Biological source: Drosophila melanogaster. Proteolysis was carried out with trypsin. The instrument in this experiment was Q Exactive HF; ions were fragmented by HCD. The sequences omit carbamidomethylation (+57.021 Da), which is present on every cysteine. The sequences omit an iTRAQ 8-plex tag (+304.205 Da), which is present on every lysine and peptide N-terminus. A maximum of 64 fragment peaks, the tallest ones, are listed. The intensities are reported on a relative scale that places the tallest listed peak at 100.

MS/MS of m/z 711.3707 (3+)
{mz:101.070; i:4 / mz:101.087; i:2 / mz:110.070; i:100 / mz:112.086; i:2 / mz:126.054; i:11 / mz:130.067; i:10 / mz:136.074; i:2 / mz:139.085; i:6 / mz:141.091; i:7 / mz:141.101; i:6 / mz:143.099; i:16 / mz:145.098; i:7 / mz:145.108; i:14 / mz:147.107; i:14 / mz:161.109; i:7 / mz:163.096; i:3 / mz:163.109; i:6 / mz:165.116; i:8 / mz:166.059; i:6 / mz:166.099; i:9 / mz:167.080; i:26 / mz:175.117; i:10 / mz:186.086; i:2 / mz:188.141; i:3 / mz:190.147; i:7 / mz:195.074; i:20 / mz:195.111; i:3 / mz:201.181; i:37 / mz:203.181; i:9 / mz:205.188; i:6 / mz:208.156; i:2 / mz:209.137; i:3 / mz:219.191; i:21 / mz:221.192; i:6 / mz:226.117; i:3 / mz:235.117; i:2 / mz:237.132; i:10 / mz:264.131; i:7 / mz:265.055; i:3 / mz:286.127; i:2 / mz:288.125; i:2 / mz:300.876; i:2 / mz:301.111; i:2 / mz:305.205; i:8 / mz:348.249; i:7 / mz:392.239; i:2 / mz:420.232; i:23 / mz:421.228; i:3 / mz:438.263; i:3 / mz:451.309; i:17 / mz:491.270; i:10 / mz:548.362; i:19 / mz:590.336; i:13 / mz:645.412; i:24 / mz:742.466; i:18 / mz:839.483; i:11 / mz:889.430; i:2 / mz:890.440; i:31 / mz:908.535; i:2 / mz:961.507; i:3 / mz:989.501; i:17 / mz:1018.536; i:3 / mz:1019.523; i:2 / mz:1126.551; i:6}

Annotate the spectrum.
101.070	Imm-Q
110.070	Imm-H
186.086	internal-GQ
195.111	internal-PP
209.137	internal-VH-CO
235.117	internal-HP
237.132	internal-VH
265.055	internal-PS[+79.9663]
301.111	internal-GQD
305.205	whole tag
392.239	a1
420.232	b1
451.309	y1
491.270	b2
548.362	y2
590.336	b3
645.412	y3
742.466	y4
890.440	b6
908.535	y6-H3PO4
961.507	a7
989.501	b7
1126.551	y7-NH3

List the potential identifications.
{"DAVGQDVHPS[+79.9663]PPPK": "99%"}

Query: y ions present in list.
y1, y2, y3 and y4.

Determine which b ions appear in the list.
b1, b2, b3, b6 and b7.